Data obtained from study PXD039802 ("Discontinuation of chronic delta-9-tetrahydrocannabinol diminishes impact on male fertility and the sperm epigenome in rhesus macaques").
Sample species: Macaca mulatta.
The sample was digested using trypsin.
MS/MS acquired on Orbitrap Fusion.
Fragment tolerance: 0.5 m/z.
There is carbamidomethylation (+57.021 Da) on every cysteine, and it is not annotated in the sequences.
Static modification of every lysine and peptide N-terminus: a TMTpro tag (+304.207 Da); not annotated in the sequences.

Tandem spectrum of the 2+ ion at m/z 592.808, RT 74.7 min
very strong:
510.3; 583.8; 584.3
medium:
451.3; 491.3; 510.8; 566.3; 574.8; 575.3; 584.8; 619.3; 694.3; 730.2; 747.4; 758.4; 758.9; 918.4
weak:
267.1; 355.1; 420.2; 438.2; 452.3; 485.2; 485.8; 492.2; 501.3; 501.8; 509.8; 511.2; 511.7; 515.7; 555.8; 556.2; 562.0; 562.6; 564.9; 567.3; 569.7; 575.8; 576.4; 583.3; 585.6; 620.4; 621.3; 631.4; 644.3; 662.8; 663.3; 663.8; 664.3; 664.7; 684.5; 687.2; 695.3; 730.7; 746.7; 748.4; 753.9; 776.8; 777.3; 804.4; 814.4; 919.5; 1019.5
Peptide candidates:
  WQQGNTF - 99%
Calculated monoisotopic mass: 1183.5947 Da | Bond coverage: 5 of 6 | Specificity: one end was not made by the enzyme | Residues whose order the peaks leave open: T6-F7
Annotated peaks:
583.8  p-H2O²⁺
918.4  b5
619.3  b2
694.3  y6
566.3  y5
747.4  b3
491.3  b1
919.5  b5+i
267.1  y2
438.2  y4
804.4  b4
695.3  y6+i
492.2  b1+i
620.4  b2+i
567.3  y5+i
748.4  b3+i